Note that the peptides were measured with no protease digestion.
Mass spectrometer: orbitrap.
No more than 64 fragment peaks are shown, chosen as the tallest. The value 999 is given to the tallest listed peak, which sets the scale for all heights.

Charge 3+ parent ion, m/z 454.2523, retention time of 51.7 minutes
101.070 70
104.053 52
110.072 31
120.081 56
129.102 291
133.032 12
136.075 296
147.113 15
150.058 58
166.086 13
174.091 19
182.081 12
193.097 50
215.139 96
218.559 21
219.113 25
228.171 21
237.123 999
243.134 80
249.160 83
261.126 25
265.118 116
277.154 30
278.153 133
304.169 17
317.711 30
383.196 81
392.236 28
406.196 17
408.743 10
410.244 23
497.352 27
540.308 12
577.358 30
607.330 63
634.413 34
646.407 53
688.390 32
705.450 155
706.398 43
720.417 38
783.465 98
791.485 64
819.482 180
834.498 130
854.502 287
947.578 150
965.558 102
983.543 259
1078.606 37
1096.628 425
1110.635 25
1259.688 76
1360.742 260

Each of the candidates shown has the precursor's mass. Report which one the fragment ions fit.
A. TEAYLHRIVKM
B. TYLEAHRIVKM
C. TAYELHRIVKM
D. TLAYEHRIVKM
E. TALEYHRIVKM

Candidate B: TYLEAHRIVKM. Matched ions (b and y): 6 for A, 10 for B, 6 for C, 7 for D and 6 for E.

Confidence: 99%
Peak assignments: 104.053 immonium M, 110.072 immonium H, 136.075 immonium Y, 150.058 y1+, 215.139 int. LE-CO, 228.171 int. VK, 237.123 a2+, 243.134 int. LE, 249.160 int. YL-CO, 261.126 y2-NH3+, 265.118 b2+, 277.154 int. YL, 278.153 y2+, 392.236 y6++, 406.196 int. YLE, 497.352 int. RIVK, 540.308 y9-NH3++, 646.407 y5+, 783.465 y6+, 854.502 y7+, 983.543 y8+, 1096.628 y9+, 1259.688 y10+, 1360.742 parent+